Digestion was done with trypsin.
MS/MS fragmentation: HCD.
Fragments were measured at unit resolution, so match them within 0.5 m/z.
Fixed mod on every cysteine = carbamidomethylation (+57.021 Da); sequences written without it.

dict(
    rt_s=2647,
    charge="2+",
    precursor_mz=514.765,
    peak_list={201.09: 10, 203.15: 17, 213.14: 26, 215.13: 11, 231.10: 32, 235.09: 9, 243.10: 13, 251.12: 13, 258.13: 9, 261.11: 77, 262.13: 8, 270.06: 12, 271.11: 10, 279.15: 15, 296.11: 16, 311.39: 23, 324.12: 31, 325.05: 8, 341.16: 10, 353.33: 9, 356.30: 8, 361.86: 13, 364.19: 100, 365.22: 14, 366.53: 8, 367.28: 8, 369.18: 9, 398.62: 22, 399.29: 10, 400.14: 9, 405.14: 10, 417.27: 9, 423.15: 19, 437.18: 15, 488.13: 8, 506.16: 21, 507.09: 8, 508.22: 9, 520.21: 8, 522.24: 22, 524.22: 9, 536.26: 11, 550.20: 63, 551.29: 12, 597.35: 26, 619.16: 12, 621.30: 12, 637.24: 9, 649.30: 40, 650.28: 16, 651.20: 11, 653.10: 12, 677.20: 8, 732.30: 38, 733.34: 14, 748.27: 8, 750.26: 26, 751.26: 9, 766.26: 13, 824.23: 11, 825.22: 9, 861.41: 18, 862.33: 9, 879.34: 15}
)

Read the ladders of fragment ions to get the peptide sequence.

Precursor neutral mass is 1027.515 Da (m/z 514.765, charge state 2+).

b series (read from the N-terminus; start 1.007, a proton):
b? 364.19: +363.18 = a gap that this step does not resolve
b? 550.20: +186.01 = W
b? 649.30: +99.10 = V
b? 750.26: +100.96 = T
b? 879.34: +129.08 = E
Whole peptide (MH+, less water) minus the last b ion: 131.17 = M

That gives <gap 363.18>WVTEM; these steps do not settle the rest.

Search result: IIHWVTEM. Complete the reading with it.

IIH weighs 363.227, for the gap of 363.18.
Whole peptide: calculated 1027.516 Da, measured 1027.515.

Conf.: very high
Fragment matches: y2 279.15, b3 364.19, b4 550.20, b5 649.30, b6 750.26, b7 879.34, b6-H2O 732.30, b7-H2O 861.41, b3 isotope 365.22, b4 isotope 551.29, b5 isotope 650.28, b6-H2O isotope 733.34, b6 isotope 751.26, b7-H2O isotope 862.33